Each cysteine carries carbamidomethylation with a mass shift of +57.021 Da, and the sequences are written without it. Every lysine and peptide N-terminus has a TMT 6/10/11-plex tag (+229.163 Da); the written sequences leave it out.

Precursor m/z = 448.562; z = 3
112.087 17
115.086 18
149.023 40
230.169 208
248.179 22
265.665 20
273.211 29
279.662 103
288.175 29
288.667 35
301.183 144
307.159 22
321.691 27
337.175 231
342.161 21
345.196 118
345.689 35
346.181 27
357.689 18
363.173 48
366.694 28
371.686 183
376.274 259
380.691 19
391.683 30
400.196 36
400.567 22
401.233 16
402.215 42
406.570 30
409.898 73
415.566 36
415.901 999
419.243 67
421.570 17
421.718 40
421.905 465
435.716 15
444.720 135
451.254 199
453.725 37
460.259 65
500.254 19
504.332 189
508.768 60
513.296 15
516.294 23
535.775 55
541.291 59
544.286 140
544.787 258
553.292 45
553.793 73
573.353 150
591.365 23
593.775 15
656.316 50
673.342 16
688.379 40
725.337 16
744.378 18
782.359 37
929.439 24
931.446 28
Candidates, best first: {"DGRDS(+79.97)GAK": "firm"}
Explained intensity: 54%
Stretches of unproven order: G6-A7
Fragment matches: 112.09 -> imm(R-NH3), 230.17 -> intact tag, 279.66 -> b3^2, 337.18 -> b4^2, 345.20 -> b1, 371.69 -> b5-H3PO4^2, 376.27 -> y1, 400.20 -> b6-H3PO4^2, 402.22 -> b2, 415.90 -> prec-H3PO4^3, 435.72 -> b7-H3PO4^2, 451.25 -> y7-H3PO4^2, 504.33 -> y3, 541.29 -> b3-NH3, 573.35 -> y4-H3PO4, 656.32 -> b4-NH3, 673.34 -> b4, 688.38 -> y5-H3PO4

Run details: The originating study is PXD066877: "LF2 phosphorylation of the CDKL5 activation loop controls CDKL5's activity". The origin of the sample is Chlamydomonas reinhardtii. Experimental condition: method: TMT 6-plex, Q Exactive Plus. Proteins were subjected to digestion with trypsin. Ions fragmented via HCD.